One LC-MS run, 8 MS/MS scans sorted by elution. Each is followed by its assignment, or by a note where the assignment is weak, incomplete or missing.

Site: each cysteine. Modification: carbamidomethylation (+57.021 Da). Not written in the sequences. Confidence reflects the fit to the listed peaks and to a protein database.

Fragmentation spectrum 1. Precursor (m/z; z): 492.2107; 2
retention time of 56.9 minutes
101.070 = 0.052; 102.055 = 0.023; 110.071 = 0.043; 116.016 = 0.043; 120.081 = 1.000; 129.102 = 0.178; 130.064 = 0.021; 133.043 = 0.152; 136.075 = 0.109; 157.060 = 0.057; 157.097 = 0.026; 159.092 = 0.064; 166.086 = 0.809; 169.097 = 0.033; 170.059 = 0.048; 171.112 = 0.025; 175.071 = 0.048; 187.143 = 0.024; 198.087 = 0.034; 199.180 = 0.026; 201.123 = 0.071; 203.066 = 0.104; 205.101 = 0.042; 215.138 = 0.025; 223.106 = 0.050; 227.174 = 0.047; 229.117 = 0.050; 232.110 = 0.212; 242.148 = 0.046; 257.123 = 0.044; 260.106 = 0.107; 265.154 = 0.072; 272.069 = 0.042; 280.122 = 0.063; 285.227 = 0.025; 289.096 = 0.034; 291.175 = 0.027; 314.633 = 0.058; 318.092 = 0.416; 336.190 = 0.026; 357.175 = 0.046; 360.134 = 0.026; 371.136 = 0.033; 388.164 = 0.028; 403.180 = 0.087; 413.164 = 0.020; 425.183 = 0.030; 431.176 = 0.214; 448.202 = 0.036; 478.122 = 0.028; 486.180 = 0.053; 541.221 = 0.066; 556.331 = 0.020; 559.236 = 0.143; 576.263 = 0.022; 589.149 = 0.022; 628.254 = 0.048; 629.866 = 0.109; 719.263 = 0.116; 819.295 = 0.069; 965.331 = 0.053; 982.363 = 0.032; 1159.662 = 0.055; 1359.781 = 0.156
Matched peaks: 166.086 is y1 +F; 265.154 is y2 +V; 425.183 is y3 +C; 203.066 is b2 +SD; 318.092 is b3 +D; 431.176 is b4 +L; 559.236 is b5 +Q; 719.263 is b6 +C; 413.164 is b4-H2O; 541.221 is b5-H2O; 175.071 is a2; 403.180 is a4; 201.123 is internal-DL-CO; 229.117 is internal-DL; 232.110 is internal-CV-CO; 242.148 is internal-LQ; 260.106 is internal-CV; 289.096 is internal-QC; 357.175 is internal-DLQ; 388.164 is internal-QCV; 101.070 is imm(Q); 120.081 is imm(F); 133.043 is imm(C(cam))
Top hit: SDDLQCVF (prob. 95%)
Monoisotopic mass: 982.4066 Da
Explained intensity: 67%
Neutral mass: 982.407 Da

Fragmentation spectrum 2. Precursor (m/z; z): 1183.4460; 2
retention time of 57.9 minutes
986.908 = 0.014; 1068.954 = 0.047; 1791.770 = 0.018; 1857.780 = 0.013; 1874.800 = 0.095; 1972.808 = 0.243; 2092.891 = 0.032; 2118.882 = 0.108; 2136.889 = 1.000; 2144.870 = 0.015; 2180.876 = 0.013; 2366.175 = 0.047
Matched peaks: no assignments
Top hit: none found
Neutral mass: 2364.877 Da

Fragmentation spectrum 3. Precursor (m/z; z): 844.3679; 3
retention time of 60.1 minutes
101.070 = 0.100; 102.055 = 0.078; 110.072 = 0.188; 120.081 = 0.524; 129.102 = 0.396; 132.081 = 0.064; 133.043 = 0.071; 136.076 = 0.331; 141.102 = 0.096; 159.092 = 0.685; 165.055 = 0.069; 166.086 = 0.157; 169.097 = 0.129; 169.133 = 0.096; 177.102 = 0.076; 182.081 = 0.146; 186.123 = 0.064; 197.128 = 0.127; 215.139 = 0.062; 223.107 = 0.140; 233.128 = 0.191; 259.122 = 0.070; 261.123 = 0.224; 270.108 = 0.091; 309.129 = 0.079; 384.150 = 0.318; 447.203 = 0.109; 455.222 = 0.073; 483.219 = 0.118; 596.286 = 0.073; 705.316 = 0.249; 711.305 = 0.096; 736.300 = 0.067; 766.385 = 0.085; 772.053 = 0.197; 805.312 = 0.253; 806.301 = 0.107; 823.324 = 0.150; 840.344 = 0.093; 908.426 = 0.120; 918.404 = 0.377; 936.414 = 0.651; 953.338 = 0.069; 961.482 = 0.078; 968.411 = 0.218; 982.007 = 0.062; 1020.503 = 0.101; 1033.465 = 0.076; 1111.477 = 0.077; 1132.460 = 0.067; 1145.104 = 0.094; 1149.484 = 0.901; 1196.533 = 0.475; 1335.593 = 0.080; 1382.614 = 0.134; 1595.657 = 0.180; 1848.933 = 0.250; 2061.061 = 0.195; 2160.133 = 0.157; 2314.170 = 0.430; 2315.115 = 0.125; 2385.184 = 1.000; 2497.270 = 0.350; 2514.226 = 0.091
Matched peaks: 182.081 is y1 +Y; 806.301 is y6; 1149.484 is y9 +PVF; 1595.657 is y12 +PYW; 309.129 is b3 +HGN; 736.300 is b7; 823.324 is b8 +S; 936.414 is b9 +L; 1033.465 is b10 +P; 1196.533 is b11 +Y; 1382.614 is b12 +W; 1111.477 is b19²⁺; 1132.460 is y9-NH3; 805.312 is b8-H2O; 918.404 is b9-H2O; 908.426 is a9; 169.133 is internal-PV-CO; 197.128 is internal-PV; 233.128 is internal-PY-CO; 261.123 is internal-PY; 447.203 is internal-PYW; 711.305 is internal-PVFDHD; 101.070 is imm(Q); 102.055 is imm(E); 110.072 is imm(H); 120.081 is imm(F); 136.076 is imm(Y); 159.092 is imm(W)
Top hit: HGNPNSESLPYWPVFDHDEQY (prob. 99%)
Monoisotopic mass: 2530.0826 Da
Explained intensity: 52%
Neutral mass: 2530.082 Da

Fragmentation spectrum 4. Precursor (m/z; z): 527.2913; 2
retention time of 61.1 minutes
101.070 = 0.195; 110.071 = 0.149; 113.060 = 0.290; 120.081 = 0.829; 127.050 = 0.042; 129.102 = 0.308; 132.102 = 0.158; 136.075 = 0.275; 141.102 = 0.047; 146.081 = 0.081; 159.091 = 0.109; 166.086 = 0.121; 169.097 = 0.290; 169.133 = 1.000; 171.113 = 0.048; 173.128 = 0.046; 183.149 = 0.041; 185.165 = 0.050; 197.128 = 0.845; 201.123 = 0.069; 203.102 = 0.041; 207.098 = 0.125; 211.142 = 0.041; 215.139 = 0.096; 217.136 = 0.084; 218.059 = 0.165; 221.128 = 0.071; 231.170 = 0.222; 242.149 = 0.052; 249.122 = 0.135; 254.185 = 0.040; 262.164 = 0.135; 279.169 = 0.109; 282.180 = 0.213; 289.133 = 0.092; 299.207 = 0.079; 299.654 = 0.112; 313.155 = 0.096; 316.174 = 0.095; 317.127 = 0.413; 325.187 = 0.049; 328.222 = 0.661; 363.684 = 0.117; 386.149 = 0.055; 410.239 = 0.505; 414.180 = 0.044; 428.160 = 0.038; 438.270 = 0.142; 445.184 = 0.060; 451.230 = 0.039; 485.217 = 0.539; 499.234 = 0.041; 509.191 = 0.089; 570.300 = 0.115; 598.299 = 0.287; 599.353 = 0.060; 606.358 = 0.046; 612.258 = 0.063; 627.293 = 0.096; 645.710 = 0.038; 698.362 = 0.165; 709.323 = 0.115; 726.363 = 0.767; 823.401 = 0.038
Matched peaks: 132.102 is y1 +L; 231.170 is y2 +V; 328.222 is y3 +P; 218.059 is b2 +CG; 317.127 is b3 +V; 414.180 is b4 +P; 485.217 is b5 +A; 598.299 is b6 +I; 726.363 is b7 +Q; 438.270 is y4-H2O; 289.133 is a3; 698.362 is a7; 282.180 is internal-PAI; 325.187 is internal-QPV; 410.239 is internal-PAIQ; 606.358 is internal-PAIQPV; 101.070 is imm(Q)
Top hit: CGVPAIQPVL (prob. 99%)
Monoisotopic mass: 1052.5689 Da
Explained intensity: 40%
Neutral mass: 1052.568 Da

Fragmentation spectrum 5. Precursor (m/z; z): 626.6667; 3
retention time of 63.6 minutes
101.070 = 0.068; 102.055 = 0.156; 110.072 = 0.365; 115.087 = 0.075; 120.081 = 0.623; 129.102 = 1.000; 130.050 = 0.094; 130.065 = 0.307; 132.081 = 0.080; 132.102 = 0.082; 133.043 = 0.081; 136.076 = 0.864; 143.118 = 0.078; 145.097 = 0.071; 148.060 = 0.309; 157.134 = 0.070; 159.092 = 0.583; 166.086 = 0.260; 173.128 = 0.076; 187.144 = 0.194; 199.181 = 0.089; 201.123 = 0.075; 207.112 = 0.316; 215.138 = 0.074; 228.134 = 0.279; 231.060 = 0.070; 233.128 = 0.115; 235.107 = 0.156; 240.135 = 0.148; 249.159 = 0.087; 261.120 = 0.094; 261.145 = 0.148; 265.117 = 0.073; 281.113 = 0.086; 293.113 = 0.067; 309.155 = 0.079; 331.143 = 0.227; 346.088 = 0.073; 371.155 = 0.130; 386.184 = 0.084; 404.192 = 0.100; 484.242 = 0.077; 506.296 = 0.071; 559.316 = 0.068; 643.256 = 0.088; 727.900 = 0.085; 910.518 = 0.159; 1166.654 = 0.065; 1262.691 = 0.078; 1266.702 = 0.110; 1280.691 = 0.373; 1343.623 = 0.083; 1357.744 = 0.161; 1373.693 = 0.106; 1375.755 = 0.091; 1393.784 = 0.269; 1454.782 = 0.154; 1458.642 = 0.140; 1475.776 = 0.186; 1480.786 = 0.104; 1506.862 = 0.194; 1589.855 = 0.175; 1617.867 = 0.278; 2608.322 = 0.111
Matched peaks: 148.060 is y1 +E; 261.145 is y2 +L; 371.155 is b4; 484.242 is b5 +L; 1357.744 is b12; 1454.782 is b13 +P; 727.900 is b13²⁺; 1617.867 is b14 +Y; 130.050 is y1-H2O; 228.134 is a3; 1589.855 is a14; 102.055 is imm(E); 120.081 is imm(F); 136.076 is imm(Y)
Top hit: PGTDLLKLKDFEPYLE (prob. 90%)
Monoisotopic mass: 1876.9822 Da
Explained intensity: 31%
Neutral mass: 1876.978 Da

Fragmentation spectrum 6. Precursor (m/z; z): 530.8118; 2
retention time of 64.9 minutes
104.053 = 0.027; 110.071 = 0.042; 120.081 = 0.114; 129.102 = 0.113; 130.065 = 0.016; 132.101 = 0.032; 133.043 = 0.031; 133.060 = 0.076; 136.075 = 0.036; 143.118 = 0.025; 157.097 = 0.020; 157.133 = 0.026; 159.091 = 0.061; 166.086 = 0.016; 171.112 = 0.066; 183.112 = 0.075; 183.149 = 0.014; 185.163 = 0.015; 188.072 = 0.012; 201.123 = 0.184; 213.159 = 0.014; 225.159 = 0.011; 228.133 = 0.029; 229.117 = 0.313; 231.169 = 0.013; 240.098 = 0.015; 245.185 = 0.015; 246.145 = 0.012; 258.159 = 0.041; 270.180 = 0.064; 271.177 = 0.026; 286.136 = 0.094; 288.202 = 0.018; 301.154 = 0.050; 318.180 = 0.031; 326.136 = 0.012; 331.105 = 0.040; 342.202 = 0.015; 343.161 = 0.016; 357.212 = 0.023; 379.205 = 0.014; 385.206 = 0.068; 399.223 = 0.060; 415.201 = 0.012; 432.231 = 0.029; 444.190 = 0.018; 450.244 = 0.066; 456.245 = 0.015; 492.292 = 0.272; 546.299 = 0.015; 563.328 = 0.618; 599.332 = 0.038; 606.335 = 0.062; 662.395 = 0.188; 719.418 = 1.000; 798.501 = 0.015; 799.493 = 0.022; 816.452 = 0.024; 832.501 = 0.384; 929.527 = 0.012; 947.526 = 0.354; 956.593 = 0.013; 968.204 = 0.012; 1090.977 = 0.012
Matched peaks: 132.101 is y1 +L; 288.202 is y2 +R; 492.292 is y4 +GF; 563.328 is y5 +A; 662.395 is y6 +V; 719.418 is y7 +G; 832.501 is y8 +I; 947.526 is y9 +D; 229.117 is b2 +ID; 342.202 is b3 +I; 399.223 is b4 +G; 271.177 is y2-NH3; 546.299 is y5-NH3; 201.123 is a2; 129.102 is internal-GV-CO; 143.118 is internal-IG-CO; 157.097 is internal-GV; 171.112 is internal-IG; 228.133 is internal-GVA; 270.180 is internal-IGV; 286.136 is internal-DIG; 385.206 is internal-DIGV; 432.231 is internal-AGFR; 120.081 is imm(F)
Top hit: IDIGVAGFRL (prob. 99%)
Monoisotopic mass: 1059.6077 Da
Explained intensity: 79%
Neutral mass: 1059.609 Da

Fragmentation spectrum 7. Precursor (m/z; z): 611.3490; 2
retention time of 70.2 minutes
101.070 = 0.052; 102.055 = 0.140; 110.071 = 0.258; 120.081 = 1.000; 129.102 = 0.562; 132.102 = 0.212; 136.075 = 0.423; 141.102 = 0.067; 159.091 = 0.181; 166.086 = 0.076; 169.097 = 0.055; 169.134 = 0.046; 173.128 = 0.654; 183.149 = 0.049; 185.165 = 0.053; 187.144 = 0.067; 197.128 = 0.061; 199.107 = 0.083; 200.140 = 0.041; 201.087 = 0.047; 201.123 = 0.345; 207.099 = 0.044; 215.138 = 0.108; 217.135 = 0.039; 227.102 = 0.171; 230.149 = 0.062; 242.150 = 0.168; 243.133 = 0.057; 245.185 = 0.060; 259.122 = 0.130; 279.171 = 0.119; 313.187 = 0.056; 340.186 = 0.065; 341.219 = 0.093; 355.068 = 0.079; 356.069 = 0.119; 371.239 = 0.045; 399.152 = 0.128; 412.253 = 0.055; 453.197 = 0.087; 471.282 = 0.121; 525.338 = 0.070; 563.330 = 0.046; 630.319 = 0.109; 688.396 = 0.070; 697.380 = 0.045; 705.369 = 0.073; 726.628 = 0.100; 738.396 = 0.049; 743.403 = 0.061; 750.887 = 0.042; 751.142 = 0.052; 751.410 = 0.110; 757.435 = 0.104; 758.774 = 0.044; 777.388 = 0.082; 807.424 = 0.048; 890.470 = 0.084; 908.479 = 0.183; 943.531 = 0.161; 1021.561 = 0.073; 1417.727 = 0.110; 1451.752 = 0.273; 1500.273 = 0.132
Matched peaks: 132.102 is y1 +L; 279.171 is y2 +F; 807.424 is y6; 908.479 is y7 +T; 1021.561 is y8 +I; 201.123 is b2 +SL; 757.435 is b7; 943.531 is b8 +W; 890.470 is y7-H2O; 525.338 is b5-H2O; 173.128 is a2; 120.081 is imm(F); 159.091 is imm(W)
Top hit: SLITKVDWFL (prob. 95%)
Monoisotopic mass: 1220.6805 Da
Explained intensity: 38%
Neutral mass: 1220.683 Da

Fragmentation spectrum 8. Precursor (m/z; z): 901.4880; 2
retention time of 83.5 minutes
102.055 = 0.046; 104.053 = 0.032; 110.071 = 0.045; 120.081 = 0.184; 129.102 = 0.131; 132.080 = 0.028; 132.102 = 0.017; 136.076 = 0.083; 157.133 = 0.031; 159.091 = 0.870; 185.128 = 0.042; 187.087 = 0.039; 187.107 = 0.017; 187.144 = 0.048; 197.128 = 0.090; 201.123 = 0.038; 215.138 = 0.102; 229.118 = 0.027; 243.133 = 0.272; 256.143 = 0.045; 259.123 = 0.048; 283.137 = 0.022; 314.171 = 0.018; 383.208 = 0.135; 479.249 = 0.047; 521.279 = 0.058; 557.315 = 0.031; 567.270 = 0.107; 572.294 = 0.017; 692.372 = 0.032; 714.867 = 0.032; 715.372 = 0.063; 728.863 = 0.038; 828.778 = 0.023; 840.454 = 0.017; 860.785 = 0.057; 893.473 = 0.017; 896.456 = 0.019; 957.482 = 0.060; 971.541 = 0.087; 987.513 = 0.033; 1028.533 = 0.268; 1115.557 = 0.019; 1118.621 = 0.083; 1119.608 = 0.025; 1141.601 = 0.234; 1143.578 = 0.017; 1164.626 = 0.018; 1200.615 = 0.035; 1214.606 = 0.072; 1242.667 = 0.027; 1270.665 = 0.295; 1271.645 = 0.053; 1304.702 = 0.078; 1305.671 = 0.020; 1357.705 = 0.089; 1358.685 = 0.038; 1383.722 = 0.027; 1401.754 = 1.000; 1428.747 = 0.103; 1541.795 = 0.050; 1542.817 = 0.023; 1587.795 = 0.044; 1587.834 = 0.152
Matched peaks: 132.102 is y1 +L; 1118.621 is y9; 1304.702 is y10 +W; 1401.754 is y11 +P; 1587.834 is y12 +W; 215.138 is b2 +LT; 1357.705 is b10; 1428.747 is b11 +A; 243.133 is y2-H2O; 692.372 is y11-H2O²⁺; 197.128 is b2-H2O; 383.208 is b3-H2O; 187.144 is a2; 157.133 is internal-AL-CO; 185.128 is internal-AL; 314.171 is internal-LEA; 715.372 is internal-PWFQR; 102.055 is imm(E); 120.081 is imm(F); 159.091 is imm(W)
Top hit: LTWPWFQRLEALEL (prob. 99%)
Monoisotopic mass: 1800.9563 Da
Explained intensity: 58%
Neutral mass: 1800.961 Da

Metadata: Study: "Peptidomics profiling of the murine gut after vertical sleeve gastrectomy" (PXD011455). Sampled organism(s): Mus musculus. Sample conditions: extract: 80% acetonitrile supernatant, HLB solid phase extraction, reduced and alkylated peptides. Digestion: none; peptides measured without protease treatment. Acquired on Q Exactive.